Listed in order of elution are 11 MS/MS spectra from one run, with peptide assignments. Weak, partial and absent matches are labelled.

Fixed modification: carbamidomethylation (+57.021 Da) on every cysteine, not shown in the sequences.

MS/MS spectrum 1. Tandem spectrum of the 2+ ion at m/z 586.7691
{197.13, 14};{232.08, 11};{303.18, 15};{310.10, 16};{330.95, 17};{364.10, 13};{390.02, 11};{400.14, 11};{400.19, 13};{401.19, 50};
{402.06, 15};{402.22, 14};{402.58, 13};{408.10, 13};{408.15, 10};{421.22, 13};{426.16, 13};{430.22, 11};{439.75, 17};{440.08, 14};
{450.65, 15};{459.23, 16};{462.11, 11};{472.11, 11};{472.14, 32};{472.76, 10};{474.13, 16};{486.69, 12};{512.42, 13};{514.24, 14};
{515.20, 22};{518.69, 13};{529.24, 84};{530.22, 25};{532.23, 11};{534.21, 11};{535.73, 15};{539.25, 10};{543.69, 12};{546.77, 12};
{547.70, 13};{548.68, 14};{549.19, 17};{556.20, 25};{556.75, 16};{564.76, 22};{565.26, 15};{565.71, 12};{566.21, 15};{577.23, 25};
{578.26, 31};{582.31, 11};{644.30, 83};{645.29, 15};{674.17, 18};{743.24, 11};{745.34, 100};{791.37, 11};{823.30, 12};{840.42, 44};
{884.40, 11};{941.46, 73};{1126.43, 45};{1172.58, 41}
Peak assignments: none made
Possible peptides: unknown
Measured neutral mass: 1171.524 Da

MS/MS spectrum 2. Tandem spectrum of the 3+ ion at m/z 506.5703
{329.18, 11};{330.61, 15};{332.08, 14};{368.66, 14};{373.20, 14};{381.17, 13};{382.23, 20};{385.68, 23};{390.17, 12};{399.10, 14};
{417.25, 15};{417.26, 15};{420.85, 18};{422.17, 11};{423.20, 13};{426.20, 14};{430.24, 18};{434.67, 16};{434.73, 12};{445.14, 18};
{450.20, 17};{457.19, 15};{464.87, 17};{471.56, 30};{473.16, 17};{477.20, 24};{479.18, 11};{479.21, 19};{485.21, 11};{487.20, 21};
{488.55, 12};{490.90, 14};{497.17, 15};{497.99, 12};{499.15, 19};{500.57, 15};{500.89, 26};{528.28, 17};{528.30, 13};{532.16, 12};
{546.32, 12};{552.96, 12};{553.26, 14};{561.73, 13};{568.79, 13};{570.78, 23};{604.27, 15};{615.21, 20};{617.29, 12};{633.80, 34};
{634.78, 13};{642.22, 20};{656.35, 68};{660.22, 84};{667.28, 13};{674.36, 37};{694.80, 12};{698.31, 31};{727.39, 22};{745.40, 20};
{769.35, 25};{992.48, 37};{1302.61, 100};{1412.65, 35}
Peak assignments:
  417.25 y(3)
  674.36 y(5)
  745.40 y(6)
  373.20 y(6)(2+)
  1302.61 y(10)
  532.16 b(4)
  660.22 b(5)
  528.28 y(4)-17
  656.35 y(5)-18
  329.18 y(5)-17(2+)
  727.39 y(6)-18
  1412.65 y(11)-18
  642.22 b(5)-18
  500.57 precursor-18(3+)
  500.89 precursor-17(3+)
Possible peptides:
1. SQYEQLAEQNRK with an aluminium ion in place of three protons (+23.958 Da) (unlocalised) [90%]
Measured neutral mass: 1516.689 Da

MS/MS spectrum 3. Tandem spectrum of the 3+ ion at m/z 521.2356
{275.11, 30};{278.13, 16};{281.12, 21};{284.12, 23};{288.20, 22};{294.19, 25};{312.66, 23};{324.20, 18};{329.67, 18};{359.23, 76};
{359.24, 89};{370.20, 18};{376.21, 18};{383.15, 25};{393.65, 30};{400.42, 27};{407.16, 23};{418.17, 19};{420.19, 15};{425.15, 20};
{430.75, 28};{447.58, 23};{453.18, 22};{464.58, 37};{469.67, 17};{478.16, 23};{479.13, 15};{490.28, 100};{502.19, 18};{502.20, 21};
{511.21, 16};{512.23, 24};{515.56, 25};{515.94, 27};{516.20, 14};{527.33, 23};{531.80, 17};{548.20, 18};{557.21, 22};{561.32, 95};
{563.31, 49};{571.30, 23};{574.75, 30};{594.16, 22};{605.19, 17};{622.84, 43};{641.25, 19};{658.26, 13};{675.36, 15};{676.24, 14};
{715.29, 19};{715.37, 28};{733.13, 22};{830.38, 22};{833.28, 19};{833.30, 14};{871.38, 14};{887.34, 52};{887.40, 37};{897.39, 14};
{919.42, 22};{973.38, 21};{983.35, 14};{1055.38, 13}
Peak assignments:
  288.20 y(2)
  359.24 y(3)
  490.28 y(4)
  561.32 y(5)
  675.36 y(6)
  557.21 b(5)
  658.26 b(6)
  715.29 b(7)
  887.34 b(9)
  329.67 y(6)-17(2+)
  830.38 y(8)-17
  887.40 y(9)-17
  574.75 y(11)-17(2+)
  278.13 b(3)-18
  983.35 b(10)-18
  1055.38 b(11)-17
  515.56 precursor-17(3+)
Possible peptides:
1. SAHTCTGDGNAMALR [99%]
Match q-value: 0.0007; Measured neutral mass: 1560.685 Da

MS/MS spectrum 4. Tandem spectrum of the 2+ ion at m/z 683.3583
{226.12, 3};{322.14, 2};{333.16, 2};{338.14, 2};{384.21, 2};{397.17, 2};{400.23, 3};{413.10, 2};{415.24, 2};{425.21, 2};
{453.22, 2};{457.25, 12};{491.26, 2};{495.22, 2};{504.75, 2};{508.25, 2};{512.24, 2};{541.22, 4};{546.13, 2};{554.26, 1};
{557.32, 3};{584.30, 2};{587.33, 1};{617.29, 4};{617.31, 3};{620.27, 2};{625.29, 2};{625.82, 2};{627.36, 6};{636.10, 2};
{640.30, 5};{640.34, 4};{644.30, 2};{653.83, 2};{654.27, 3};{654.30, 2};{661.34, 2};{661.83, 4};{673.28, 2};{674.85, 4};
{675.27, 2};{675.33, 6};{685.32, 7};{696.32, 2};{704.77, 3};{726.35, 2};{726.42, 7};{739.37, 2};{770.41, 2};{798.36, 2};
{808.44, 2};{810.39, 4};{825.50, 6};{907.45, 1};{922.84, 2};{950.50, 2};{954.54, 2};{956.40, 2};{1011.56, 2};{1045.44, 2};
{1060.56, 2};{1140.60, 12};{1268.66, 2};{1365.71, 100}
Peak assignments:
  400.23 y(4)
  457.25 y(5)
  627.36 y(7)
  726.42 y(8)
  825.50 y(9)
  954.54 y(10)
  1011.56 y(11)
  1140.60 y(12)
  1268.66 y(13)
  226.12 b(2)
  541.22 b(5)
  640.30 b(6)
  739.37 b(7)
  810.39 b(8)
  625.82 y(13)-18(2+)
  338.14 b(3)-17
  674.85 precursor-17(2+)
  1365.71 precursor
Possible peptides:
1. PQEGEVVAVGPGAR [99%]
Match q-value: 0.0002; Measured neutral mass: 1364.702 Da

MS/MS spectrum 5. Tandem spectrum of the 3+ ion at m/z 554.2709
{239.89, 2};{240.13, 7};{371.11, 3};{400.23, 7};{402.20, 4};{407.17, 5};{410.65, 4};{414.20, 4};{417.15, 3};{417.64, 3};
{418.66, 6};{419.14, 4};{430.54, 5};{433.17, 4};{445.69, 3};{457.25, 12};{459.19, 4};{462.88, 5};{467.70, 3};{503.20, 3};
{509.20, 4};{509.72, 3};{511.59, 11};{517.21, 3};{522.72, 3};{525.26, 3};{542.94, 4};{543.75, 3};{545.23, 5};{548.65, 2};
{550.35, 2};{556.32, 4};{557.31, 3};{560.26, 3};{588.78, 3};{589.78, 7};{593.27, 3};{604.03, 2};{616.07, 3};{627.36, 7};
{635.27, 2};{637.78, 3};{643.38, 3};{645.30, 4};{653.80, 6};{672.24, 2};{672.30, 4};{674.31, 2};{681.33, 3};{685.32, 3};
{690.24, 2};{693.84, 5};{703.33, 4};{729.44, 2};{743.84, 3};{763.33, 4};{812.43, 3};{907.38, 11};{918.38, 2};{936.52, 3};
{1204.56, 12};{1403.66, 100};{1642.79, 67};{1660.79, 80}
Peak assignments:
  400.23 y(4)
  457.25 y(5)
  556.32 y(6)
  627.36 y(7)
  525.26 y(11)(2+)
  589.78 y(12)(2+)
  653.80 y(13)(2+)
  1403.66 y(14)
  418.66 b(7)(2+)
  1204.56 b(11)
  743.84 b(15)(2+)
  645.30 y(13)-17(2+)
  240.13 b(2)-18
  459.19 b(8)-18(2+)
  1660.79 precursor
Possible peptides:
1. EKPQEGEVVAVGPGAR with a calcium ion in place of two protons (+37.947 Da); the site is not settled [90%]
Measured neutral mass: 1659.791 Da

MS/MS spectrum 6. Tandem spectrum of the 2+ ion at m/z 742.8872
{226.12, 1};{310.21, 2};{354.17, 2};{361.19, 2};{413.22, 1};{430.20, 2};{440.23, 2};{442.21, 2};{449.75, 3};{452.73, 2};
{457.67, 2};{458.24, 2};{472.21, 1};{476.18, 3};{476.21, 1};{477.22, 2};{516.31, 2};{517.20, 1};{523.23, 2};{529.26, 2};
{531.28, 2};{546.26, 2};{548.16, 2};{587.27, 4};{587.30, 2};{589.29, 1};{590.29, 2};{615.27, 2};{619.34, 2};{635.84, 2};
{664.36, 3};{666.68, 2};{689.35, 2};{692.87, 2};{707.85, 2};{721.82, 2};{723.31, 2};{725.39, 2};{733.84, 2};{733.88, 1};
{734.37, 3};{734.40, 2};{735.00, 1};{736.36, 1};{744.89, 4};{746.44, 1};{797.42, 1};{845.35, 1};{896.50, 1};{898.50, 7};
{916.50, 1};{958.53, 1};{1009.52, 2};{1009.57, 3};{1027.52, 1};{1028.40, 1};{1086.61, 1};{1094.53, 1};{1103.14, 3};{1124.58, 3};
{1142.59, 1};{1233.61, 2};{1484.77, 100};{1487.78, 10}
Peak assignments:
  361.19 y(3)
  476.21 y(4)
  589.29 y(5)
  898.50 y(8)
  449.75 y(8)(2+)
  1027.52 y(9)
  458.24 b(5)
  587.27 b(6)
  797.42 b(8)
  896.50 b(9)
  1009.57 b(10)
  1124.58 b(11)
  1009.52 y(9)-18
  440.23 b(5)-18
  733.88 precursor-18(2+)
  734.37 precursor-17(2+)
  1484.77 precursor
Possible peptides:
1. TGGKNEPLVLN(+0.98)GER [55%]
Measured neutral mass: 1483.760 Da

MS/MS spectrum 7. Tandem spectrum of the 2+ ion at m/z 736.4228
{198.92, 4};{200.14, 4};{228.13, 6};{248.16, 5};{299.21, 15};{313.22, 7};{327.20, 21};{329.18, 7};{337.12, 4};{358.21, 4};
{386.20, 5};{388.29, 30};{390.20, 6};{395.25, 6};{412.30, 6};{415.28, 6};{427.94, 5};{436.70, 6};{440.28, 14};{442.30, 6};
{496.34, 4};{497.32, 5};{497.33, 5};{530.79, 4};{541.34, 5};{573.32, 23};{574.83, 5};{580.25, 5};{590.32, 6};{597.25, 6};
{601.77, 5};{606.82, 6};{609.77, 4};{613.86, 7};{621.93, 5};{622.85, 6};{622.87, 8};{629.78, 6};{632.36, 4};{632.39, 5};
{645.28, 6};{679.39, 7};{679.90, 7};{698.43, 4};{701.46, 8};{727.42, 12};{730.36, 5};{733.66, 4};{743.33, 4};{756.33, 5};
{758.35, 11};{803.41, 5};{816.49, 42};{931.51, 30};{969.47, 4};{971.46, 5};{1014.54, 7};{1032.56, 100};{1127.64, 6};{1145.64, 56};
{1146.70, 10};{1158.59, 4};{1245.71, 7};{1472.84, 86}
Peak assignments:
  388.29 y(3)
  701.46 y(6)
  816.49 y(7)
  931.51 y(8)
  1032.56 y(9)
  1145.64 y(10)
  573.32 y(10)(2+)
  622.85 y(11)(2+)
  679.39 y(12)(2+)
  228.13 b(3)
  327.20 b(4)
  440.28 b(5)
  541.34 b(6)
  971.46 b(10)
  1014.54 y(9)-18
  1127.64 y(10)-18
  613.86 y(11)-18(2+)
  200.14 a(3)
  299.21 a(4)
  727.42 precursor-18(2+)
Possible peptides:
1. GGLVLTN(+0.98)DEAIIKK [99%]
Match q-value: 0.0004; Measured neutral mass: 1470.831 Da

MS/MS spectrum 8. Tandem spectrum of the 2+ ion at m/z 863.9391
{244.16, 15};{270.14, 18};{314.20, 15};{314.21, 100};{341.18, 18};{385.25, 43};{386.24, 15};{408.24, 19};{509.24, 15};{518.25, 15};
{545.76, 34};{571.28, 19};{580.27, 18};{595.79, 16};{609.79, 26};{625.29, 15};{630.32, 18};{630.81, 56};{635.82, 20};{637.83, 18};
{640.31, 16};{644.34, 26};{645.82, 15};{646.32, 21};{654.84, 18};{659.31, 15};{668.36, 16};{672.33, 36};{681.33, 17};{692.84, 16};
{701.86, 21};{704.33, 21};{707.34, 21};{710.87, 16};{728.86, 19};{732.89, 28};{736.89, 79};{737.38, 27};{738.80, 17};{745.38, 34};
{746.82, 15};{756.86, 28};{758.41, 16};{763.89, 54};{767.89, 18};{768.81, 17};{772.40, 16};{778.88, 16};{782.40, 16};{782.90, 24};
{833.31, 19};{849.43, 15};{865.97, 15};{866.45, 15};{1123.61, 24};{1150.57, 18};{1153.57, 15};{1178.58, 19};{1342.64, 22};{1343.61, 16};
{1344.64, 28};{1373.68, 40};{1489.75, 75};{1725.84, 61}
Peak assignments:
  1342.64 y(14)
  707.34 y(15)(2+)
  763.89 y(16)(2+)
  314.21 b(3)
  385.25 b(4)
  1150.57 b(12)
  701.86 b(15)-17(2+)
  736.89 b(16)-18(2+)
  737.38 b(16)-17(2+)
  772.40 b(17)-18(2+)
  341.18 int. PATA
Possible peptides:
1. TVLAPTSAHGTNPATAAF [30%]
Measured neutral mass: 1725.864 Da

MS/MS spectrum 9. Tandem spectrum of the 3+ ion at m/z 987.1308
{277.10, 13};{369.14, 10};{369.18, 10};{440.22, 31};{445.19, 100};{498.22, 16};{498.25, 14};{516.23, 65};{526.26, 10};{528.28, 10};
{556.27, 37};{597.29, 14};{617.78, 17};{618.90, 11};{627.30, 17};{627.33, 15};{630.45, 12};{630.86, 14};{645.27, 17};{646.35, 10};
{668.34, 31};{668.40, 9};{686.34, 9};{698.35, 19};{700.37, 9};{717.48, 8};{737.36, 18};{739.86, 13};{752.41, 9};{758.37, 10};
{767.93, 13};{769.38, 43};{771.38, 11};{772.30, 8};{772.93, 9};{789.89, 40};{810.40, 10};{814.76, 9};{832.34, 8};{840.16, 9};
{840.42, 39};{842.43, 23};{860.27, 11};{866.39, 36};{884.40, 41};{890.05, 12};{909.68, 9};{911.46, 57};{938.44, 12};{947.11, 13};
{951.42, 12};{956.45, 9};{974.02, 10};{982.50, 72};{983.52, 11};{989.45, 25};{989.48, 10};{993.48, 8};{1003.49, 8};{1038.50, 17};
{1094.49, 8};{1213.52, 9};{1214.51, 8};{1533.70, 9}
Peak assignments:
  277.10 y(2)
  445.19 y(4)
  516.23 y(5)
  645.27 y(6)
  884.40 y(9)
  1213.52 y(12)
  556.27 b(7)
  627.30 b(8)
  698.35 b(9)
  769.38 b(10)
  840.42 b(11)
  911.46 b(12)
  982.50 b(13)
  498.22 y(5)-18
  866.39 y(9)-18
  528.28 a(7)
  369.18 int. EAPA
  440.22 int. PAAEA
Possible peptides:
1. AAAAEAAAAAAAAPAVEEAPAEEAPAAEAPAEE [90%]
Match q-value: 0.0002; Measured neutral mass: 2958.371 Da

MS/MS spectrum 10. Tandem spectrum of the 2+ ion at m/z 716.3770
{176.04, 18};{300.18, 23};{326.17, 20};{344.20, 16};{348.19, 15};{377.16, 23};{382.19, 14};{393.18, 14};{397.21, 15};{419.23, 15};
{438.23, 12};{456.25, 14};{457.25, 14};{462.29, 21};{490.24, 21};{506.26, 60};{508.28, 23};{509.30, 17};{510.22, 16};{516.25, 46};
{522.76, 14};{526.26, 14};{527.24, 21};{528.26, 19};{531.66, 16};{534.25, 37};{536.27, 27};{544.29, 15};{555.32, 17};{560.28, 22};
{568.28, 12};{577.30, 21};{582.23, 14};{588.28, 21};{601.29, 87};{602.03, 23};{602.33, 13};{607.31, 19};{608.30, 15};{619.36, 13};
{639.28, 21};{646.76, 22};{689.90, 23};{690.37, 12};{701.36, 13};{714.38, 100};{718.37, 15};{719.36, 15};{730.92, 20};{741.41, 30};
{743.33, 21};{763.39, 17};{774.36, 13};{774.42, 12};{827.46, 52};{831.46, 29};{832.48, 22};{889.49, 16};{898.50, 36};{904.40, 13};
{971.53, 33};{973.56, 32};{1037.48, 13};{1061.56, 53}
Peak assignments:
  601.29 y(7)
  714.38 y(8)
  827.46 y(9)
  898.50 y(10)
  1061.56 y(11)
  534.25 b(5)
  718.37 b(7)
  831.46 b(8)
  527.24 y(6)-17
  506.26 a(5)
  348.19 int. LYA
Possible peptides:
1. AGELYALLGPN(+0.98)GAGK [55%]
Measured neutral mass: 1430.739 Da

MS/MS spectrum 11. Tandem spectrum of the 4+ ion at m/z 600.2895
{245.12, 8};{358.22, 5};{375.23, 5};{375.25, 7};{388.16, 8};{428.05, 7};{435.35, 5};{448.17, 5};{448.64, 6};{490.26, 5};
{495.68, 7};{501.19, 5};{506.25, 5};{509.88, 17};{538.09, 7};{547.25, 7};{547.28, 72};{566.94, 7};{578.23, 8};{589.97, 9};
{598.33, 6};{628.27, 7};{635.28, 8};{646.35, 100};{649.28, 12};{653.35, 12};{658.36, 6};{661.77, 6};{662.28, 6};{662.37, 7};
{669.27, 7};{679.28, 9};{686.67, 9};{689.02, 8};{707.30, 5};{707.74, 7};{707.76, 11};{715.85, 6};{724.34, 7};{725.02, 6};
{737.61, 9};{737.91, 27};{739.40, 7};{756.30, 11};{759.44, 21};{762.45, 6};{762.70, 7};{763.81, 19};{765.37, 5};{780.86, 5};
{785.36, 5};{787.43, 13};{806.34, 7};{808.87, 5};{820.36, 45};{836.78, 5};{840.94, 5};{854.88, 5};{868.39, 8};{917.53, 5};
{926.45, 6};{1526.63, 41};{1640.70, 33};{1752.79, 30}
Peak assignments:
  375.23 y(3)
  490.26 y(4)
  547.28 y(5)
  646.35 y(6)
  759.44 y(7)
  1526.63 b(15)
  1752.79 b(17)
  245.12 y(2)-17
Possible peptides:
1. LNDPSSIQGGFNSGNLLVGDISR and a potassium ion in place of a proton (+37.956 Da), position not fixed by the fragments [40%]
Measured neutral mass: 2397.129 Da

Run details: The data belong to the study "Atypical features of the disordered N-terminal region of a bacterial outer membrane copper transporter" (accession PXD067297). Species: Caulobacter vibrioides NA1000. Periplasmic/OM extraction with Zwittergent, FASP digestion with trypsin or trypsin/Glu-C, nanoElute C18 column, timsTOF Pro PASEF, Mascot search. Protein cleavage by trypsin. Measured on timsTOF Pro.